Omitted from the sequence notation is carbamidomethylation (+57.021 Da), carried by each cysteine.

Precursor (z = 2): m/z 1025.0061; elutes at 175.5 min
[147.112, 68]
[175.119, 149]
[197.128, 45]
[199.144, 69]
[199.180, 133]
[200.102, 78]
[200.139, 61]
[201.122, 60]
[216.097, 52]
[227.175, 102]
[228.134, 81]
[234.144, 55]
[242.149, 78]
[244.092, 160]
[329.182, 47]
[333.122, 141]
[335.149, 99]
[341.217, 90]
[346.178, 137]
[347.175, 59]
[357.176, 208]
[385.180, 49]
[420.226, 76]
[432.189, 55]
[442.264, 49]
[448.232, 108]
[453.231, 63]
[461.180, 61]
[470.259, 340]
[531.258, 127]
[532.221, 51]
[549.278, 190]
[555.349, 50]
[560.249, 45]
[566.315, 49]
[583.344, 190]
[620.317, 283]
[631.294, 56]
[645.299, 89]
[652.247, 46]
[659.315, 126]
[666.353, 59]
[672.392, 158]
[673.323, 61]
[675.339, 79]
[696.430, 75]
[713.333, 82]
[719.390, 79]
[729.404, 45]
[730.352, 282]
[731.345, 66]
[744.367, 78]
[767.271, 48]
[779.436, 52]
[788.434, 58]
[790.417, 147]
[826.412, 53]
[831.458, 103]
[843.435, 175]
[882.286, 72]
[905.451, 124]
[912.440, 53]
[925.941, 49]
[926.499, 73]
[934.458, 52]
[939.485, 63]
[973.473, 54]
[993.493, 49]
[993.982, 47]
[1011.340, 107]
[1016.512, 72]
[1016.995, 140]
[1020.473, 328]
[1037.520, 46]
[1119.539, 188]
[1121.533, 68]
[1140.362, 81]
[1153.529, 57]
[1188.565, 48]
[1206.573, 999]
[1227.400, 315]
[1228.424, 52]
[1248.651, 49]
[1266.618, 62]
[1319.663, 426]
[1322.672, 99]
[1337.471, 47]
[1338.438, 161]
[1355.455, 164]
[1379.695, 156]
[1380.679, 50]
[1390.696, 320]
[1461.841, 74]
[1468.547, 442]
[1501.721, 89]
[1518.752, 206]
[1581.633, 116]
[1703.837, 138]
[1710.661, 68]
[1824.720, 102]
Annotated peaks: y1 175.12 | y2 335.15 | y3 448.23 | y4 549.28 | y5 620.32 | y6 719.39 | y7 790.42 | y8 905.45 | y9 1020.47 | y10 1119.54 | y11 1206.57 | y12 1319.66 | y13 1390.70 | y14 1518.75 | y16 1703.84 | y17 2+ 925.94 | b2 199.14 | b3 346.18 | b5 531.26 | b6 659.32 | b7 730.35 | b8 843.44 | y11-H2O 1188.57 | y14-NH3 1501.72 | b7-CH4SO 666.35 | b7-NH3 713.33 | b8-CH4SO 779.44 | b8-NH3 826.41 | int(QA) 200.10 | int(IS) 201.12 | int(AVA) 242.15 | int(M(+15.99)GQ) 333.12 | int(DAVA) 357.18 | int(GQQA) 385.18 | int(VM(+15.99)GQ) 432.19 | int(M(+15.99)GQQ) 461.18
Best match: VVM(+15.99)GQQAISVDDAVATLCR (prob. 0.99)
Formula: C84H145N25O30S2 | Calculated monoisotopic mass: 2048.0031 Da | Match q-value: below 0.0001 | Neutral mass: 2047.998 Da | Order taken from the database: G4-Q5

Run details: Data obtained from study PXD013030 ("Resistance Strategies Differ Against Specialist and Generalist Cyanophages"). The sample: organism: Synechococcus; treatment: cyanophage infection. Protein digestion was performed with trypsin. Fragmentation was carried out by HCD, with Q Exactive as the instrument.